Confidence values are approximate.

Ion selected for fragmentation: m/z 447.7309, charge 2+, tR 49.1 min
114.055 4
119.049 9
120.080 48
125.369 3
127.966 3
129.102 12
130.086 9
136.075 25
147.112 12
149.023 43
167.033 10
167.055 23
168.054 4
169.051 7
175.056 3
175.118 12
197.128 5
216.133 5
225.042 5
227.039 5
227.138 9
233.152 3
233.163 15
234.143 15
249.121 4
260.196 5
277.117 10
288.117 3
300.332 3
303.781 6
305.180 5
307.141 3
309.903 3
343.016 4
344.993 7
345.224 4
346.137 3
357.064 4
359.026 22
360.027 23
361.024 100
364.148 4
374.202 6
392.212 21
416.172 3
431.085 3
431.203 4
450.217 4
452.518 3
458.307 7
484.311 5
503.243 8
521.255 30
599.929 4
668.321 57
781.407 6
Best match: (+42.01)-ALFESASK (99%)
Precursor mass error: -2.5 ppm | Share of listed intensity explained: 39% | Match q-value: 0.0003 | From protein: Uncharacterized protein LOC116293405 (LOC116293405, A0A6P8HNS4) | Location: 2-9 | Order not fixed by the main ion series: none
Ions assigned:
mz,ion
114.06,b1
120.08,Imm-F
129.10,y1-H2O
130.09,y1-NH3
147.11,y1
216.13,y2-H2O
227.14,b2
234.14,y2
288.12,int(ESA)
305.18,y3
346.14,int(FES-H2O)
364.15,int(FES)
374.20,b3
392.21,y4
503.24,b4
521.26,y5
668.32,y6
781.41,y7

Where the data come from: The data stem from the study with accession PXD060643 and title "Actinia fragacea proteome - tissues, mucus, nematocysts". Sample organism: Actinia fragacea. The digesting enzyme was trypsin. Mass spectrometer: Q Exactive HF. Fragmentation method: HCD.